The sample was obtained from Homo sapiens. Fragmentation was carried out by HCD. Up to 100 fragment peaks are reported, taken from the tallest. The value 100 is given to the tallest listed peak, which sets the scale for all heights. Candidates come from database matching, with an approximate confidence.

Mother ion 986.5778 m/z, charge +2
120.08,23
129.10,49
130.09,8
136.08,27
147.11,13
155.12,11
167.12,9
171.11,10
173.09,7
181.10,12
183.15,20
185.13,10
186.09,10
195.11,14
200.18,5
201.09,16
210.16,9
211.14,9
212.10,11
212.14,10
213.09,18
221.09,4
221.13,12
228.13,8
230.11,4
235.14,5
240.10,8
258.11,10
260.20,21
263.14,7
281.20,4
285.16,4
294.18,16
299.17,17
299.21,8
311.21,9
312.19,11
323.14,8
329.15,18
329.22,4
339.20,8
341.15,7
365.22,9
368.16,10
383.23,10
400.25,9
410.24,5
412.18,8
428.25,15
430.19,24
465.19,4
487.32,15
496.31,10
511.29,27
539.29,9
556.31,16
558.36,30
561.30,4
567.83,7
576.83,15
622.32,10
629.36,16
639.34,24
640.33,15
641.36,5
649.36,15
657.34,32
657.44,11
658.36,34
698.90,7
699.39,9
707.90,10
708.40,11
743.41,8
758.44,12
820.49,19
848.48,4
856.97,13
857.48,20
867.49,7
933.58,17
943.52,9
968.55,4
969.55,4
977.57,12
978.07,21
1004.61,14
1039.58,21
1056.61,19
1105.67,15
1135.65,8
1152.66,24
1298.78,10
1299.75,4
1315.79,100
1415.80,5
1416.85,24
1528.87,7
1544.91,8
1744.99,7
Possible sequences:
1. KVAEQTPLTALYVANLIK, 0.99
Modifications: none | Molecular formula: C91H154N22O26 | Monoisotopic mass: 1971.1405 Da
Peak assignments: 129.10 y1-H2O, 130.09 y1-NH3, 136.08 Y immonium, 147.11 y1, 171.11 internal VA, 173.09 internal TA, 185.13 internal AL, 186.09 internal AN, 200.18 a2, 201.09 internal AE, 210.16 b2-H2O, 211.14 b2-NH3, 212.10 internal QT-H2O, 228.13 internal NL, 230.11 internal QT, 235.14 internal YV-CO, 240.10 internal EQ-H2O, 258.11 internal EQ, 260.20 y2, 263.14 internal YV, 281.20 b3-H2O, 285.16 internal VAN, 294.18 internal TPL-H2O, 299.17 internal ANL, 299.21 b3, 312.19 internal TPL, 329.15 internal AEQ, 383.23 internal PLTA, 400.25 a4, 410.24 b4-H2O, 428.25 b4, 430.19 internal AEQT, 487.32 y4, 496.31 internal PLTAL, 511.29 b10-H2O²⁺, 539.29 b5-NH3, 556.31 b5, 558.36 y5, 567.83 b11-H2O²⁺, 576.83 b11²⁺, 639.34 b6-H2O, 640.33 b6-NH3, 649.36 b12-H2O²⁺, 657.44 y6, 658.36 b12²⁺, 698.90 b13-H2O²⁺, 699.39 b13-NH3²⁺, 707.90 b13²⁺, 708.40 b13²⁺ iso1, 743.41 b14²⁺, 820.49 y7, 848.48 b16-NH3²⁺, 856.97 b16²⁺, 867.49 b8, 933.58 y8, 968.55 b9, 977.57 p-H2O²⁺, 978.07 p-NH3²⁺, 1004.61 y9, 1039.58 b10, 1105.67 y10, 1135.65 b11-NH3, 1152.66 b11, 1298.78 y12-NH3, 1315.79 y12, 1416.85 y13, 1544.91 y14, 1744.99 y16